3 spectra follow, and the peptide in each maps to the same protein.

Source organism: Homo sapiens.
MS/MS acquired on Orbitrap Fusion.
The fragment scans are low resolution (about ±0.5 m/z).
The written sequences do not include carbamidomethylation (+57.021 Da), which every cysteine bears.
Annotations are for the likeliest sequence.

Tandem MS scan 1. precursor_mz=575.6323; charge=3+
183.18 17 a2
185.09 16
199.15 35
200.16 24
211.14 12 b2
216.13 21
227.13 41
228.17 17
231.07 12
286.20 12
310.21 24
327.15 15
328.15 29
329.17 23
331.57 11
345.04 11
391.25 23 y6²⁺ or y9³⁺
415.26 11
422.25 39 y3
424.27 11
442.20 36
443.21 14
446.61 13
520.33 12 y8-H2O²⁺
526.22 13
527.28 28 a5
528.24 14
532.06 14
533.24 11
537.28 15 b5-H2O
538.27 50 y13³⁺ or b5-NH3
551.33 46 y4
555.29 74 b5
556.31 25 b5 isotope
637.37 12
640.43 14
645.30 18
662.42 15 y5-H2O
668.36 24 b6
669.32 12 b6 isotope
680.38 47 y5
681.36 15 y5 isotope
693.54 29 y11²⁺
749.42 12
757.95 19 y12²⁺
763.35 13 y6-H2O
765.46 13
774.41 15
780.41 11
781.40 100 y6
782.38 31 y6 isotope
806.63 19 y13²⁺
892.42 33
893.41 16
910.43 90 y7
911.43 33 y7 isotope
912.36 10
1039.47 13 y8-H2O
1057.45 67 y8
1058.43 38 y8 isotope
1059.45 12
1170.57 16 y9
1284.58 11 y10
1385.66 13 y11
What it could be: {"LPETNLFETEETR(+10.01)K(+8.01)": "almost certain, 99%"}

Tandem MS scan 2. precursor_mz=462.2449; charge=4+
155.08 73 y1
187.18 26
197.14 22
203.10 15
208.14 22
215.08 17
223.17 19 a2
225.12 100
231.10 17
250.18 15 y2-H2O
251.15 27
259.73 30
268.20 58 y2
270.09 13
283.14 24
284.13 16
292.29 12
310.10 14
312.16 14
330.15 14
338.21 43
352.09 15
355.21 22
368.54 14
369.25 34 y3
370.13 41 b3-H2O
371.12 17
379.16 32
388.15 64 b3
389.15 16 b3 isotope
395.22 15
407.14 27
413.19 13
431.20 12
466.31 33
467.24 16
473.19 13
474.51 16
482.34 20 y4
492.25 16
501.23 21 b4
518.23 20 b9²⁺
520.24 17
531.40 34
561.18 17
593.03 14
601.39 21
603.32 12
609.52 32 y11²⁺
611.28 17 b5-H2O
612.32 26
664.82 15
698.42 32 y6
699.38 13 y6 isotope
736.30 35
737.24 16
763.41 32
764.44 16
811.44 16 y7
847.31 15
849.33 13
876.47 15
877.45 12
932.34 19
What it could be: {"YSHLQPGDHLTDITLK(+8.01)": "almost certain, 99%"}

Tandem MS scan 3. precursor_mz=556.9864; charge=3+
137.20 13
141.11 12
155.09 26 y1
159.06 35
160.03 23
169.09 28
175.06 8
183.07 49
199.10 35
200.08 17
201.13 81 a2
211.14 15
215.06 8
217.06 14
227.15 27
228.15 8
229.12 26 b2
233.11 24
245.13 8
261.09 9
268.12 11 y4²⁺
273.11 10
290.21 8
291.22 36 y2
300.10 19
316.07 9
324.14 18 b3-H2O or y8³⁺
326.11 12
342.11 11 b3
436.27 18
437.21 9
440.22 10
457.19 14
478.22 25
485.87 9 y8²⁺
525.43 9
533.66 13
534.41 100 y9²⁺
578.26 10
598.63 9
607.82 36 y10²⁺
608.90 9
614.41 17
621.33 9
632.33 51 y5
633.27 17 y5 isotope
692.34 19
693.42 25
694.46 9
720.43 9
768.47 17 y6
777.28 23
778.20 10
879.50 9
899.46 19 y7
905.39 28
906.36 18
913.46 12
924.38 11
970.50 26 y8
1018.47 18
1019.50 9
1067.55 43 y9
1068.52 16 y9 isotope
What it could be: {"EVLLFPAMK(+8.01)PEDK(+8.01)K(+8.01)": "almost certain, 99%"}

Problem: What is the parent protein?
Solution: Lysine--tRNA ligase (KARS1, Q15046).

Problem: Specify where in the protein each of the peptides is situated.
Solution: YSHLQPGDHLTDITLK (112-127), LPETNLFETEETRK (408-421), EVLLFPAMKPEDKK (566-579).

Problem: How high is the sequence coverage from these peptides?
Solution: The protein has 597 residues and they cover 44 of them (7%).